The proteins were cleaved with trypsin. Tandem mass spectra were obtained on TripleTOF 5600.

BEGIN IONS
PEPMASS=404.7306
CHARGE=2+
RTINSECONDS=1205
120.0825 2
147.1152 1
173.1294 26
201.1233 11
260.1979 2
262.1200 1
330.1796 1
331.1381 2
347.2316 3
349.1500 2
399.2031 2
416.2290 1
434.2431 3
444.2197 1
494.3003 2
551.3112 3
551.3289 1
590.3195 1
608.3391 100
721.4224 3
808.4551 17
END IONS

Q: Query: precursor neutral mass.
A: 807.447 Da. Working: subtract the proton mass 1.00728 from the m/z, then multiply by 2.

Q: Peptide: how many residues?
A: Peptide length = 8 residues.

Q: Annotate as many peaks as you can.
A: y1 = 147.12, y2 = 260.20, y3 = 347.23, y4 = 494.30, y5 = 551.31, y6 = 608.34, y7 = 721.42, b2 = 201.12, y6-H2O = 590.32, b5-H2O = 444.22, a2 = 173.13, precursor = 808.46, internal GGF = 262.12, internal GGFS = 349.15, imm(F) = 120.08

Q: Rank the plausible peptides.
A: SLGGFSLK, 99%

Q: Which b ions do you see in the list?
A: b2.